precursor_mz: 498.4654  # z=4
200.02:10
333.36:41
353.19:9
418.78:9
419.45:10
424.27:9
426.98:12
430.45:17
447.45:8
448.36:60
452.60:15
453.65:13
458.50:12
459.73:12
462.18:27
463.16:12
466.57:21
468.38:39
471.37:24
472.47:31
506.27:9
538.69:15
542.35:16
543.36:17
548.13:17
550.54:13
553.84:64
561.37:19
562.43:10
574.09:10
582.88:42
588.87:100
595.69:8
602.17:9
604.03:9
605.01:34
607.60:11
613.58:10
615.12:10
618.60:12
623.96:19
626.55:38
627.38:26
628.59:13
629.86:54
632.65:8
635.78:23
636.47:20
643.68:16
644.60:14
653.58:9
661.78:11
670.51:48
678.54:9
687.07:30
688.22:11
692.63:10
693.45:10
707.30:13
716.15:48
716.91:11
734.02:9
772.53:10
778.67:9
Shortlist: {"NLNEKDYELLC[Carbamidomethyl]LDGTR plus a calcium ion in place of two protons (+37.947 Da), site not determined": "90%"}
Organism: Homo sapiens
Peak assignments:
200.02:10 [?]
333.36:41 [y3]
353.19:9 [?]
418.78:9 [?]
419.45:10 [?]
424.27:9 [?]
426.98:12 [?]
430.45:17 [?]
447.45:8 [?]
448.36:60 [y4]
452.60:15 [?]
453.65:13 [?]
458.50:12 [b7++]
459.73:12 [?]
462.18:27 [?]
463.16:12 [?]
466.57:21 [?]
468.38:39 [?]
471.37:24 [b4]
472.47:31 [?]
506.27:9 [?]
538.69:15 [?]
542.35:16 [?]
543.36:17 [?]
548.13:17 [?]
550.54:13 [?]
553.84:64 [?]
561.37:19 [y5]
562.43:10 [?]
574.09:10 [?]
582.88:42 [?]
588.87:100 [y14+++]
595.69:8 [?]
602.17:9 [?]
604.03:9 [?]
605.01:34 [?]
607.60:11 [?]
613.58:10 [?]
615.12:10 [?]
618.60:12 [?]
623.96:19 [?]
626.55:38 [y15+++]
627.38:26 [?]
628.59:13 [?]
629.86:54 [?]
632.65:8 [?]
635.78:23 [?]
636.47:20 [?]
643.68:16 [?]
644.60:14 [?]
653.58:9 [?]
661.78:11 [?]
670.51:48 [?]
678.54:9 [?]
687.07:30 [?]
688.22:11 [?]
692.63:10 [?]
693.45:10 [?]
707.30:13 [?]
716.15:48 [b11++]
716.91:11 [?]
734.02:9 [?]
772.53:10 [b12++]
778.67:9 [?]

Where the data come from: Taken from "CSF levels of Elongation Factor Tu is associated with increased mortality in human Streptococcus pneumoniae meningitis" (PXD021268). Sampled organism(s): Homo sapiens. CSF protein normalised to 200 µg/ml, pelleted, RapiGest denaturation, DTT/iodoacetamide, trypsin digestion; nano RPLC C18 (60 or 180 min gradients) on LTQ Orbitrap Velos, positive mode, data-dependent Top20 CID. Experimental condition: material: cerebrospinal fluid; clinical group: pneumococcal meningitis; time: hospital admission, before antibiotics. Protease: trypsin. Which fragmentation method? CID. The fragment scans are low resolution (about ±0.5 m/z).